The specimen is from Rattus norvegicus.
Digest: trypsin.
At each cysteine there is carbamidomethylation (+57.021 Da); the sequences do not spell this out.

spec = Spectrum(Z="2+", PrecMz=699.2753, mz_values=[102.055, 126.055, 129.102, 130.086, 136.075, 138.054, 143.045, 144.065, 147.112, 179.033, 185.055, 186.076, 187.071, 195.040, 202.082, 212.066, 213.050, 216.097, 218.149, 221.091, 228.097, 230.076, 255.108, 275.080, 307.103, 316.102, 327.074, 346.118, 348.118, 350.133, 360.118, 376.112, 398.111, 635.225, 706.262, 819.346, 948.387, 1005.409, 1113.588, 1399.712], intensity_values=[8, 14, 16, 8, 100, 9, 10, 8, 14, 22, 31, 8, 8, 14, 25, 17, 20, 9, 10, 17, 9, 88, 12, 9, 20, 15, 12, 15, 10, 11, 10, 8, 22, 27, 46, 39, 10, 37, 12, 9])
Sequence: DNYGELAD(-h2o)CCAK
Estimated confidence: 90%
Competing matches: n/a
Modifications: dehydration on D8; Theoretical neutral mass: 1396.5388 Da; Precursor mass error: -1.9 ppm; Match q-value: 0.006; Protein match: Albumin (Alb, P02770); Protein positions: 106-117; Neutral mass: 1396.536 Da; Residues whose order the peaks leave open: D1-N2, D8-C10
Peak labels:
- immonium Y, 136.075
- b2, 230.076
- y6, 706.262
- y7, 819.346
- y9, 1005.409
- y5, 635.225
- a2, 202.082
- b2-NH3, 213.050
- int(YG), 221.091
- b2-H2O, 212.066
- y1-H2O, 129.102
- y1, 147.112
- int(YGE), 350.133
- y2, 218.149
- y8, 948.387
- y1-NH3, 130.086
- int(GE), 187.071
- immonium E, 102.055
- b3-NH3, 376.112